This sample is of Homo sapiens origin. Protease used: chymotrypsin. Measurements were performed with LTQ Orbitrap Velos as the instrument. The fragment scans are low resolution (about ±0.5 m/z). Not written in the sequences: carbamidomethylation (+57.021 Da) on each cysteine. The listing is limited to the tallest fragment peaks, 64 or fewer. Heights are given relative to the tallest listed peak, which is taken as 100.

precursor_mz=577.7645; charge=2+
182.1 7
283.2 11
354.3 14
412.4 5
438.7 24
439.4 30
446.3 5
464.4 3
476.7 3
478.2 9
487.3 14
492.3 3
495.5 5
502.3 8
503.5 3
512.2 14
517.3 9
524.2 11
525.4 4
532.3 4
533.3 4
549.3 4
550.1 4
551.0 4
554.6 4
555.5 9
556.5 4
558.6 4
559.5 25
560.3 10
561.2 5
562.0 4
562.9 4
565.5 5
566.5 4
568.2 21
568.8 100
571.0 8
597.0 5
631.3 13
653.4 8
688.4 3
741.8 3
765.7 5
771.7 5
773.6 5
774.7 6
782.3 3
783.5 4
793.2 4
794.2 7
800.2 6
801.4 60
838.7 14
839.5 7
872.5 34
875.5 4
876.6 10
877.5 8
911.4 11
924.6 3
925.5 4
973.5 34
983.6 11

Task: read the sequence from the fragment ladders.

The uncharged mass of the precursor at m/z 577.7645 (2+) is 1153.514 Da.

From a start of water plus a proton (19.018), the y ions read from the C-terminal end:
y1 182.1: +163.1 = Y
y2 283.2: +101.1 = T
y3 354.3: +71.1 = A
y5 524.2: +169.9 = a gap consistent with A + V, or G + L/I
y6 653.4: +129.2 = E
y8 911.4: +258.0 = maybe E + E
End of the y ladder to MH+: 243.1 = a gap consistent with D + K/Q, or E + N, or G + W, or R + S

From a start of one proton (1.007), the b ions read from the N-terminal end:
b ion 502.3: +501.3 = a gap, not read here
b ion 631.3: +129.0 = E
b ion 688.4: +57.1 = G
b ion 801.4: +113.0 = L/I
b ion 872.5: +71.1 = A
b ion 973.5: +101.0 = T
The whole peptide (MH+ - H2O) lies 163.0 above the last b ion, matching Y

What the steps support is {243.1}{258.0}EGLATY; they leave the rest open. Each L may be isoleucine.

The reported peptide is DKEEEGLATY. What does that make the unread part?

- DK: calculated 243.122, observed 243.1
- EE: calculated 258.085, observed 258.0
Peptide mass: 1153.514 Da (calculated).

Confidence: 0.99
Ions assigned:
* 182.1 = y1
* 283.2 = y2
* 354.3 = y3
* 487.3 = b9^2+
* 502.3 = b4
* 503.5 = b4 M+1
* 524.2 = y5
* 525.4 = y5 M+1
* 568.8 = prec-18^2+
* 631.3 = b5
* 653.4 = y6
* 688.4 = b6
* 801.4 = b7
* 872.5 = b8
* 911.4 = y8
* 973.5 = b9